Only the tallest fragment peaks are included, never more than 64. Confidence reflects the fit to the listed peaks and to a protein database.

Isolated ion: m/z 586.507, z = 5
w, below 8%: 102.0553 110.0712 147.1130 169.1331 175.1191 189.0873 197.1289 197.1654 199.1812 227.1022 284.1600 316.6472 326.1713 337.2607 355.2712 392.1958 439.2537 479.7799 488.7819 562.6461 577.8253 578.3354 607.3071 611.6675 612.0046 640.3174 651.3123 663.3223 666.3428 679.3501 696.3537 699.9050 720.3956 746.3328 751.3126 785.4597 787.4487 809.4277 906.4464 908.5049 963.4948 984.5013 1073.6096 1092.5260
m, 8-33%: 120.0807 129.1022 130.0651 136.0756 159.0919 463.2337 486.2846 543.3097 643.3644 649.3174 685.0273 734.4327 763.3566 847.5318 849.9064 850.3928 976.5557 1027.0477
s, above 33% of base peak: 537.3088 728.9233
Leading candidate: KLLPLMQHPALDRGDFYGLNWANMK
Reliability: 90%
Mods: none | Formula: C134H206N36O34S2 | Monoisotopic mass: 2927.4939 Da | Share of listed intensity explained: 33% | From protein: Alpha amylase catalytic region (Amuc_1637, B2UM13) | Protein positions: 443-467 | Precursor neutral mass: 2927.499 Da | Order not shown by the fragments: K1-L3, P4-D15, Y17-G18, N23-M24
Fragment assignments: 129.1022 [y1-H2O]; 159.0919 [immonium W]; 685.0273 [b18(3+)]; 463.2337 [y4]; 136.0756 [immonium Y]; 120.0807 [immonium F]; 649.3174 [y5]; 1027.0477 [b18(2+)]; 763.3566 [y6]; 110.0712 [immonium H]; 392.1958 [y3]; 612.0046 [b16(3+)+i]; 355.2712 [b3]; 746.3328 [y6-NH3]; 611.6675 [b16(3+)]; 562.6461 [b15(3+)]; 147.1130 [y1]; 607.3071 [internal PLMQH]; 169.1331 [b3-H2O(2+)]; 337.2607 [b3-H2O]; 316.6472 [y5-NH3(2+)]

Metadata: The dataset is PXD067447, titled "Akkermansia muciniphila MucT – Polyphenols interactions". Organism: Akkermansia muciniphila ATCC BAA-835. Digestion protease: trypsin. How were the spectra acquired? On Orbitrap Exploris 480, using HCD.